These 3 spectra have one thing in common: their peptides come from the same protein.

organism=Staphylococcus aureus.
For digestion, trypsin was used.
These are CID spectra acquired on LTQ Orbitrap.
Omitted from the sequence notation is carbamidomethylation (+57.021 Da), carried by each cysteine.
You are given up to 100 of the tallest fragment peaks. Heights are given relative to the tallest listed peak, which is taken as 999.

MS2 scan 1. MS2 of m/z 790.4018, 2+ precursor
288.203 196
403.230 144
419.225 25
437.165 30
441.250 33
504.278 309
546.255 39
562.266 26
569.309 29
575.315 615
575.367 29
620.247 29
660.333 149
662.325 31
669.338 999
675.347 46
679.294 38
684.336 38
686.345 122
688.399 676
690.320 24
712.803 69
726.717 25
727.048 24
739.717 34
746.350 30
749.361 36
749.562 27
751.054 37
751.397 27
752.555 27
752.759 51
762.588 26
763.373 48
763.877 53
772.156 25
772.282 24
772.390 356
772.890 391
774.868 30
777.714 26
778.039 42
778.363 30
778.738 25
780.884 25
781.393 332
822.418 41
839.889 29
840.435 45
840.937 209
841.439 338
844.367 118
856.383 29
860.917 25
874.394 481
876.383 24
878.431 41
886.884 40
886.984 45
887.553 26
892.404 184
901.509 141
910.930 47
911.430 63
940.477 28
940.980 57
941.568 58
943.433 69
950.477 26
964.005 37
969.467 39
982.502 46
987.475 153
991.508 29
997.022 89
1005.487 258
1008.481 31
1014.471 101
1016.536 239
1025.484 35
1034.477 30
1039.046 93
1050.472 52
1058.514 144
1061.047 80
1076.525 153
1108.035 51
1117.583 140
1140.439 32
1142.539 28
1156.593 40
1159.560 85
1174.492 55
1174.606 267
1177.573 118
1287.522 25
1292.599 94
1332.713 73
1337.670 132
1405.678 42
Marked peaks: 288.203 -> y2+; 403.230 -> y3+; 437.165 -> YGTD internal; 504.278 -> y4+; 546.255 -> b5-H2O+; 575.315 -> y5+; 660.333 -> y12-H2O++; 669.338 -> y12++; 679.294 -> b6+; 688.399 -> y6+; 781.393 -> parent-H2O++; 874.394 -> b8-H2O+; 892.404 -> b8+; 901.509 -> y8+; 987.475 -> b9-H2O+; 1005.487 -> b9+; 1016.536 -> y9+; 1058.514 -> b10-H2O+; 1076.525 -> b10+; 1117.583 -> y10+; 1156.593 -> y11-H2O+; 1159.560 -> b11-H2O+; 1174.606 -> y11+; 1177.573 -> b11+; 1292.599 -> b12+; 1337.670 -> y12+; 1405.678 -> b13+
Best candidate: EIYGTDNVLATDIR (0.99)

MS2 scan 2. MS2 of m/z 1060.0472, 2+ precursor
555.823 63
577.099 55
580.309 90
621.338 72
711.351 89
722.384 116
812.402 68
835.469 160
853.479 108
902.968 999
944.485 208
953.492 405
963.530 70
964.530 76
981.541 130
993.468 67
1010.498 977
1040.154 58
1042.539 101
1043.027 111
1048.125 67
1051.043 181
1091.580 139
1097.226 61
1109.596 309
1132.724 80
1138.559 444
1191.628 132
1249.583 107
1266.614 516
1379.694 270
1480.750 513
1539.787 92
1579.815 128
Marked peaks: 580.309 -> y5+; 621.338 -> b6-H2O+; 711.351 -> y6+; 722.384 -> b7-H2O+; 812.402 -> y7+; 835.469 -> b8-H2O+; 853.479 -> b8+; 902.968 -> y16++; 944.485 -> y17-H2O++; 953.492 -> y17++; 963.530 -> b9-H2O+; 964.530 -> b9-H2O+ 13C; 981.541 -> b9+; 993.468 -> y9-NH3+; 1010.498 -> y9+; 1051.043 -> parent-H2O++; 1091.580 -> b10-H2O+; 1109.596 -> b10+; 1138.559 -> y10+; 1249.583 -> y11-NH3+; 1266.614 -> y11+; 1379.694 -> y12+; 1480.750 -> y13+; 1539.787 -> b14+; 1579.815 -> y14+
Best candidate: VNTPQVTIQQPTTMYGVNK (0.99)

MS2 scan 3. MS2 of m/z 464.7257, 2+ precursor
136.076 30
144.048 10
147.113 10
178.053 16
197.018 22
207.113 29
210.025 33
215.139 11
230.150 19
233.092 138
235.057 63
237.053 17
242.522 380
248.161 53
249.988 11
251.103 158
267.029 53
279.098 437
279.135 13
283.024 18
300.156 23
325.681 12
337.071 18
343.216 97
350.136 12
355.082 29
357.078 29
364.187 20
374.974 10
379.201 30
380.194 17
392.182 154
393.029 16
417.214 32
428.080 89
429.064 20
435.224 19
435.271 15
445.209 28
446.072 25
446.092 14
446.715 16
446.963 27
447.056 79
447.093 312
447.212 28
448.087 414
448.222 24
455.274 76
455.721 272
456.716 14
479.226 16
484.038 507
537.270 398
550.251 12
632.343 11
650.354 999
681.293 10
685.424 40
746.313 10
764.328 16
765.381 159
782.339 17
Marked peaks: 136.076 -> immonium Y; 147.113 -> y1+; 230.150 -> y2-H2O+; 248.161 -> y2+; 251.103 -> a2+; 279.098 -> b2+; 300.156 -> DLA internal; 325.681 -> y6++; 364.187 -> a3+; 379.201 -> y3+; 392.182 -> b3+; 445.209 -> b4-H2O+; 448.222 -> y4-H2O+; 455.721 -> parent-H2O++; 537.270 -> y5+; 550.251 -> b5+; 632.343 -> y6-H2O+; 650.354 -> y6+; 681.293 -> b6+; 764.328 -> b7-H2O+; 765.381 -> y7+; 782.339 -> b7+
Best candidate: YDLASMTK (0.99)

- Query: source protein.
  Uncharacterized epimerase/dehydratase SAV0553 (SAV0553, Q99W56).

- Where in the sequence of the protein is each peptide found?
  EIYGTDNVLATDIR (23-36), VNTPQVTIQQPTTMYGVNK (128-146), YDLASMTK (298-305).

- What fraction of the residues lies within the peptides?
  The peptides include 41 of the 321 residues of the protein (13%).